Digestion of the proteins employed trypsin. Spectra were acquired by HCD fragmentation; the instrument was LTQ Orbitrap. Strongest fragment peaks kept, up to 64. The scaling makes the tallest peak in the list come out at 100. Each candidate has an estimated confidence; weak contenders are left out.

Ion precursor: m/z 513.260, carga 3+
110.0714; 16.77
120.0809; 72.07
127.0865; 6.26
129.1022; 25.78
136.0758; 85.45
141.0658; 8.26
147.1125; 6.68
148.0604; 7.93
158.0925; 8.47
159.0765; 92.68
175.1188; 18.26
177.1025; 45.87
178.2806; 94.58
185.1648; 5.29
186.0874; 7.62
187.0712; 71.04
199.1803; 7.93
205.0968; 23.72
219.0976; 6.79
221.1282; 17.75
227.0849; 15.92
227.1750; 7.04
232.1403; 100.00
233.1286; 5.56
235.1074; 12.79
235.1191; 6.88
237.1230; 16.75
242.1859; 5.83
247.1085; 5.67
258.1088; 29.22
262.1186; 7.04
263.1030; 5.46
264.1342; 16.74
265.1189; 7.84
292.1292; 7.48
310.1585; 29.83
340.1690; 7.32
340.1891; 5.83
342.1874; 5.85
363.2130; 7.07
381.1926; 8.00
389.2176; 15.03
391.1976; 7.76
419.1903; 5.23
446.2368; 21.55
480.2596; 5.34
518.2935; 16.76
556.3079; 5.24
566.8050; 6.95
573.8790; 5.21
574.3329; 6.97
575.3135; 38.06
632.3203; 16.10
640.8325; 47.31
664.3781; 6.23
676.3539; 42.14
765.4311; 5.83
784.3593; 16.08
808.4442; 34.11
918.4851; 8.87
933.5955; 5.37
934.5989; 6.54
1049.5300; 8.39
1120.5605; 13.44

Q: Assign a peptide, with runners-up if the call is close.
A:
- DAAMNARPHKVDGR	99%

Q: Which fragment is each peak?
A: y2 (232.1403) | a2 (159.0765) | b2 (187.0712) | y11^2 (640.8325) | y12^2 (676.3539) | y10^2 (575.3135) | y7 (808.4442) | b3 (258.1088) | y4 (446.2368) | y1 (175.1188) | imm(H) (110.0714) | y9^2 (518.2935) | y11-17^2 (632.3203) | y1-17 (158.0925) | int. NA (186.0874) | int. PHK (363.2130) | y5 (574.3329) | y10-17^2 (566.8050) | int. PH (235.1191) | int. NAR (342.1874) | int. HKVD (480.2596)

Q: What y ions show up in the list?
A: y1, y2, y4, y5, y7, y9, y10, y11 and y12.

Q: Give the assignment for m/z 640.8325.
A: The identity of the m/z 640.8325 peak is y11^2: the last 11 residues (MNARPHKVDGR), charge 2+.